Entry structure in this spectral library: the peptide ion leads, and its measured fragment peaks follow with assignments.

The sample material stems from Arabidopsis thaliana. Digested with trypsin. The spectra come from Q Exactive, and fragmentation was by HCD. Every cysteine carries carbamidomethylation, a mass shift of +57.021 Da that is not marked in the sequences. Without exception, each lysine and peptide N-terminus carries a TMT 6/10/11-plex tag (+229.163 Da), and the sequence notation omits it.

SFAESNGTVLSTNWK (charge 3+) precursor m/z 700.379
```
110.073  134
136.078  58
159.094  143 [immonium W]
171.079  78
173.131  102 [internal-TV-CO]
175.121  65
201.126  112 [internal-TV]
216.101  63 [internal-TN]
226.720  105
230.173  580 [intact tag]
248.184  172
256.096  142
263.143  159
317.207  92 [b1]
325.118  65
343.130  102
344.219  89
375.281  60
376.281  999 [y1]
464.277  212 [b2]
489.369  72
489.749  62
494.738  120
503.746  163
512.751  101
530.275  88
535.316  451 [b3]
539.282  187
553.277  57
562.364  797 [y2]
636.363  107 [a4]
659.384  128 [y3-NH3]
664.361  898 [b4]
676.408  483 [y3]
723.402  61 [a5]
733.384  121 [b5-H2O]
751.393  503 [b5]
760.430  76 [y4-NH3]
769.409  70
777.456  365 [y4]
788.408  63
814.462  70
828.471  204
829.459  120
847.464  174 [y5-NH3]
848.444  78
864.490  734 [y5]
866.422  447
895.446  80
905.442  64
913.530  78
923.444  397
960.558  93 [y6-NH3]
977.578  277 [y6]
980.469  187
996.503  241
1006.484  739 [b8-NH3]
1024.494  817
1095.573  133
1105.554  91 [b9-NH3]
1123.567  368
1236.657  76
1243.761  82
1244.767  108
```
Posterior probability: 0.90

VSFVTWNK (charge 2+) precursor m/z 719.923
```
110.071  136
120.080  173 [immonium F]
136.075  47
156.076  53
159.091  44 [immonium W]
173.148  53
175.155  50
188.159  83
226.714  87
230.169  999 [intact tag]
248.179  187
287.191  46
301.242  161 [a1]
317.202  34
326.193  36
329.237  175 [b1]
376.274  286 [y1]
388.231  53
416.270  129 [b2]
447.311  96
490.317  138 [y2]
491.770  41
507.314  34
535.325  85
562.353  80
563.339  169 [b3]
568.339  39
604.309  69
634.414  43 [a4]
648.387  70
652.400  69
662.407  148 [b4]
666.400  79
673.403  109
676.396  120 [y3]
698.398  34
698.714  60
699.045  58
699.383  55
711.415  62 [parent-NH3++]
745.441  33 [b5-H2O]
749.428  41
751.390  34
763.450  150 [b5]
777.437  279 [y4]
779.417  33
792.444  51
813.497  50
876.509  71 [y5]
878.484  75
905.523  46
921.528  33
969.512  38
1023.570  44 [y6]
1064.558  68
1082.583  34
1110.609  128 [y7]
1209.682  39
1210.673  56
1264.687  40
1280.715  52
1281.711  199
1282.710  260
1286.702  44
```
Posterior probability: 0.99

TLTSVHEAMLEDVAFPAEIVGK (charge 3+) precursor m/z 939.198
```
110.073  258 [immonium H]
120.083  45 [immonium F]
141.105  39 [internal-PA-CO]
169.101  90 [internal-PA]
201.092  38 [internal-EA]
226.727  359
230.174  202 [intact tag]
267.114  31 [internal-HE]
298.145  132 [internal-PAE]
353.227  63
376.282  97 [y1]
397.233  29
411.232  78 [internal-PAEI]
420.767  28
433.305  338 [y2]
434.764  258 [b6++]
473.336  188
485.292  45
485.792  55
498.786  33
499.288  535 [b7++]
520.805  44
532.376  256 [y3]
534.807  999 [b8++]
536.320  46
545.357  32 [b3]
586.329  58
600.328  241 [b9++]
600.827  253 [b9++ M+1]
632.390  108 [b4]
633.402  31 [b4 M+1]
643.376  34
645.461  151 [y4]
656.873  86 [b10++]
657.376  124 [b10++ M+1]
703.471  54 [a5]
713.447  57 [b5-H2O]
721.395  59 [b11++]
721.898  101 [b11++ M+1]
731.462  271 [b5]
770.424  43
774.510  63 [y5]
775.504  42 [y5 M+1]
778.909  358 [b12++]
779.408  538 [b12++ M+1]
779.569  43
814.949  63
828.450  50 [b13++]
828.950  89 [b13++ M+1]
845.550  96 [y6]
863.959  64 [b14++]
864.990  34
868.523  76 [b6]
942.598  441 [y7]
997.578  44 [b7]
998.567  55 [b7 M+1]
1068.589  54
1069.615  50
1089.668  102 [y8]
1090.686  81 [y8 M+1]
1160.718  47 [y9]
1161.711  75
1557.809  47
2444.710  58
```
Posterior probability: 0.99